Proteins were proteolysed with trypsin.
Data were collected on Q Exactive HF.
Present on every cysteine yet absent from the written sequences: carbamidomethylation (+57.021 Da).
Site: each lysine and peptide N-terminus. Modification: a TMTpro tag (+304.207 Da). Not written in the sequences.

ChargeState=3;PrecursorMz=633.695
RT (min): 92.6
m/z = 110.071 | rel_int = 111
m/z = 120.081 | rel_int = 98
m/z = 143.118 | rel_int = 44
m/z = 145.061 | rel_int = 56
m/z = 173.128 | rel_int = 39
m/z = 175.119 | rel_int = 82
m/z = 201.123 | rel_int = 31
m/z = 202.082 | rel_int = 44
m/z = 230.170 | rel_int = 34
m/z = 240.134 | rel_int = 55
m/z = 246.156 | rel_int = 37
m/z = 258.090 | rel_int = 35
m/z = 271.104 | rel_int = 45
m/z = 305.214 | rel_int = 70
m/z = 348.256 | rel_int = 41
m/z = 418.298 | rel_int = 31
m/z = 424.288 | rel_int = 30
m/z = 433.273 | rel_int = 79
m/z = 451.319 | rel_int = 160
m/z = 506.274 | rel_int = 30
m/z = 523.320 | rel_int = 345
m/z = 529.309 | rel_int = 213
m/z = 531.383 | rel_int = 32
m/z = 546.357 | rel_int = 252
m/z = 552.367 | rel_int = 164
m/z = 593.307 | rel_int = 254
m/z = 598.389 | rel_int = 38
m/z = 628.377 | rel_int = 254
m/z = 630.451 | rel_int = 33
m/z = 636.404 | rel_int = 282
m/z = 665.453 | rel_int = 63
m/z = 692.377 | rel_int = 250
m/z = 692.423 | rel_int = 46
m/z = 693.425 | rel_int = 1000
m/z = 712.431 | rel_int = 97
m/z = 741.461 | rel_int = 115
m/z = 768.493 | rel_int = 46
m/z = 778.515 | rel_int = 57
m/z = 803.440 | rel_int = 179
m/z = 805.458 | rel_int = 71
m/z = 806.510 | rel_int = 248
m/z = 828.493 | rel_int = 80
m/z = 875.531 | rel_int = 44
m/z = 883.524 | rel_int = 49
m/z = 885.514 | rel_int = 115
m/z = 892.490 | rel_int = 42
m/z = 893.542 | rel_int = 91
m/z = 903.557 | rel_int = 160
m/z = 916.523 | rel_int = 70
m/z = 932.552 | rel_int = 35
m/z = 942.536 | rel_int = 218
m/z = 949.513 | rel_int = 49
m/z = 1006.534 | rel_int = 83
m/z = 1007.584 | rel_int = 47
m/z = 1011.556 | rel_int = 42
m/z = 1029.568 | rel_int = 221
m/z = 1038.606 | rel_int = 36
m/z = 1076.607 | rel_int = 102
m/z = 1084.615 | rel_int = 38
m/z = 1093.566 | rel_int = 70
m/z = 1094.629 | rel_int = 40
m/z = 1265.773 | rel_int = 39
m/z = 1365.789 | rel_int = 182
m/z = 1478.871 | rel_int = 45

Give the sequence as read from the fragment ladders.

The precursor m/z of 633.695 at charge 3+ translates to a neutral mass of 1898.063 Da.

The y series goes from the C-terminus, and its starting value is water plus a proton (19.018):
y1 175.119: +156.101 = R
y2 246.156: +71.037 = A
y4 506.274: +260.118 = a gap, perhaps L/I + M(+15.99), or P + Y
y5 593.307: +87.033 = S
y6 692.377: +99.070 = V
y7 805.458: +113.081 = L/I
y8 892.490: +87.032 = S
y9 949.513: +57.023 = G
y10 1006.534: +57.021 = G
y11 1093.566: +87.032 = S
From the end of the y ladder to the whole peptide (MH+): 805.50 = residues not identified by this step

The b series goes from the N-terminus, and its starting value is a proton (1.007):
b2 523.320: +522.313 = a gap, perhaps A + F, after taking off the terminal +304.21
b3 636.404: +113.084 = L/I
b4 693.425: +57.021 = G
b5 806.510: +113.085 = L/I
b6 893.542: +87.032 = S
b(n) 1007.584: +114.042 = possibly N, or G + G

Reading, N- to C-terminus: [gap 522.313]LGLSGGSLVS[gap 260.118]AR (unresolved stretches are given as masses). Mass does not tell L from I, so L stands for either.

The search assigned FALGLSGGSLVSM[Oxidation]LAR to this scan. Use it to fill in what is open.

522.313: [TMTpro]-FA, 522.313 by calculation
260.118: M[Oxidation]L, 260.119 by calculation
The peptide's calculated mass is 1898.062 Da.

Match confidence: very high
Fragment ions: 120.081 is imm F | 145.061 is int SG | 173.128 is int LS-CO | 175.119 is y1 | 201.123 is int LS | 202.082 is int SGG | 246.156 is y2 | 305.214 is tag ion | 424.288 is a1 | 506.274 is y4 | 523.320 is b2 | 529.309 is y5-CH4SO | 593.307 is y5 | 628.377 is y6-CH4SO | 636.404 is b3 | 692.377 is y6 | 693.425 is b4 | 741.461 is y7-CH4SO | 778.515 is a5 | 805.458 is y7 | 806.510 is b5 | 828.493 is y8-CH4SO | 875.531 is b6-H2O | 885.514 is y9-CH4SO | 892.490 is y8 | 893.542 is b6 | 932.552 is b7-H2O | 942.536 is y10-CH4SO | 949.513 is y9 | 1006.534 is y10 | 1007.584 is b8 | 1029.568 is y11-CH4SO | 1076.607 is b9-H2O | 1093.566 is y11